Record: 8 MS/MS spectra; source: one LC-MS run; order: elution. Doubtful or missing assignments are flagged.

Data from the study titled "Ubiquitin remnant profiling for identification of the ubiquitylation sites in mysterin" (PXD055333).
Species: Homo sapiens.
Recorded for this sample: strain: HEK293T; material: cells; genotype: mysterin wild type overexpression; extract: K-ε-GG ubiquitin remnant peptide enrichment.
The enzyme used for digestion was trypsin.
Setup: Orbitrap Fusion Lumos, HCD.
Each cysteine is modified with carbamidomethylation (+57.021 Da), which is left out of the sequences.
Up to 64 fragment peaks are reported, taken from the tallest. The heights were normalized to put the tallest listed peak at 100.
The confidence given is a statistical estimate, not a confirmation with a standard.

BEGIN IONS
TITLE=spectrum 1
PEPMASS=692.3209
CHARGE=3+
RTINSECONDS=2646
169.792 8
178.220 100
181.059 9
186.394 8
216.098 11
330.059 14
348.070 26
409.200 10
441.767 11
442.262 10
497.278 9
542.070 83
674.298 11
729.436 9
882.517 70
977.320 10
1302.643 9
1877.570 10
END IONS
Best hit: SQSGEDESMNQPGPIK[GG]TR, probability 60%
Interpreted peaks:
- b2, 216.098
- y7++, 441.767
- y8-NH3++, 497.278
- y7, 882.517

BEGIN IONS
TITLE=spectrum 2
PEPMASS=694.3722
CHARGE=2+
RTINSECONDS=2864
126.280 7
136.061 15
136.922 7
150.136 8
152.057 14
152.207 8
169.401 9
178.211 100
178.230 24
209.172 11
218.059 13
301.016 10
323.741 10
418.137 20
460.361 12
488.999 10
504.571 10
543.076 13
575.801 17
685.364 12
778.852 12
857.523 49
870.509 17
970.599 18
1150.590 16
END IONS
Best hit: CGEALGLK[GG]QAVK, probability 60%; or CGEALGLKQAVK[GG], probability 30%
These differ only in where the modification sits.
Interpreted peaks (top candidate):
- b2, 218.059
- b4, 418.137
- prec-H2O++, 685.364
- y7, 857.523
- y8, 970.599

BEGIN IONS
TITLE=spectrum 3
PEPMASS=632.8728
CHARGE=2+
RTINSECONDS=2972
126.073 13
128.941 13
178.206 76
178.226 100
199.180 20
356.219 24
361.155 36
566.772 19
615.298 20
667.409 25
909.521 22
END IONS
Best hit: LLELEK[GG]HIR, probability 90%
Elemental formula: C56H97N17O16; Intensity explained: 25%
Interpreted peaks:
- a2, 199.180
- b3, 356.219
- y4, 667.409
- y6, 909.521

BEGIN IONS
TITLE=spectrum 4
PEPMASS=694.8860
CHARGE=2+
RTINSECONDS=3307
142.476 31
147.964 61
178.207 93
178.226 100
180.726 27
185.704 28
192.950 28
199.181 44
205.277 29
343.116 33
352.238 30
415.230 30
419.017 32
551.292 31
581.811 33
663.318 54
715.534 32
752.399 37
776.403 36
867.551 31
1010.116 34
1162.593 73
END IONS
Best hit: ILGSK[GG]LSSWQR, probability 90%
Elemental formula: C61H101N19O18; Intensity explained: 26%
Interpreted peaks:
- a2, 199.181
- y9++, 581.811
- y5, 663.318
- y6, 776.403
- y9, 1162.593

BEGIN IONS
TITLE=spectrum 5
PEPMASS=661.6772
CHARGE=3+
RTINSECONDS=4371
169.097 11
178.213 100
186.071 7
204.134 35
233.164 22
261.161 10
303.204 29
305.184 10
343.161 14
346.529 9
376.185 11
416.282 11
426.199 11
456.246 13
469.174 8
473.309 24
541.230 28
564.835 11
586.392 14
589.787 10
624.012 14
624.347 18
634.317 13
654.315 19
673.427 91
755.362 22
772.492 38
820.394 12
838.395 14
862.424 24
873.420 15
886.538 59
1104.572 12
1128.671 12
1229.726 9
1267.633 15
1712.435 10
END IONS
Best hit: FLDINLYK[GG]DNNITTGK, probability 90%
Elemental formula: C88H139N23O29; Intensity explained: 20%
Interpreted peaks:
- y2, 204.134
- a2, 233.164
- b2, 261.161
- y3, 305.184
- b3, 376.185
- y10++, 634.317
- y8, 862.424
- y9, 1104.572
- y10, 1267.633

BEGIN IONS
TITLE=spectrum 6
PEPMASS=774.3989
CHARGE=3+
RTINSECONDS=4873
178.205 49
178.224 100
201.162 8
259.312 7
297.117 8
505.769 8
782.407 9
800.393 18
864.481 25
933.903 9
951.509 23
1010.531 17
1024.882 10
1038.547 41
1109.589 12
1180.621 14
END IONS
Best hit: GNK[GG]GDITPLMAASSGGYLDIVK, probability 90%
Elemental formula: C100H165N27O34S; Intensity explained: 44%
Interpreted peaks:
- b9++, 505.769
- b7, 800.393
- y8, 864.481
- y9, 951.509
- b9, 1010.531
- y10, 1038.547
- y11, 1109.589
- y12, 1180.621

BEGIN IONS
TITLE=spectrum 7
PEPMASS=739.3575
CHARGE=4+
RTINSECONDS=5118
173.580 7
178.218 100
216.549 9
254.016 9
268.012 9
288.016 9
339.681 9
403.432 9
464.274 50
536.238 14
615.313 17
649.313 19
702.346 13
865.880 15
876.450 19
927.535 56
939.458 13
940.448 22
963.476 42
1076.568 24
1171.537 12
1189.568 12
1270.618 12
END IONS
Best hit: KGENSVSVDGK[GG]CSDSTLLSNLLEEMK, probability 90%
Elemental formula: C120H204N34O48S2; Intensity explained: 30%
Interpreted peaks:
- y4, 536.238
- b6, 615.313
- y5, 649.313
- b7, 702.346
- y7, 876.450
- y8, 963.476
- y9, 1076.568

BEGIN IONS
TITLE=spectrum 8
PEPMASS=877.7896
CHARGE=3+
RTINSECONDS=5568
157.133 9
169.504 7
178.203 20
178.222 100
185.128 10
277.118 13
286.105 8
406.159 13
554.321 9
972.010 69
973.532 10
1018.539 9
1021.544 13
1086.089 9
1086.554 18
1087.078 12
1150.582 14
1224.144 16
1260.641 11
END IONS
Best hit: ALFEEVPELLTEAEK[GG]KEWVEK, probability 45%; or ALFEEVPELLTEAEKK[GG]EWVEK, probability 40%; or ALFEEVPELLTEAEKKEWVEK[GG], probability 5%
These differ only in where the modification sits.
Interpreted peaks (top candidate):
- a2, 157.133
- b2, 185.128
- FEE internal, 406.159
- PELLT internal, 554.321
- y15++, 972.010
- y16++, 1021.544
- y18++, 1150.582
- y9, 1260.641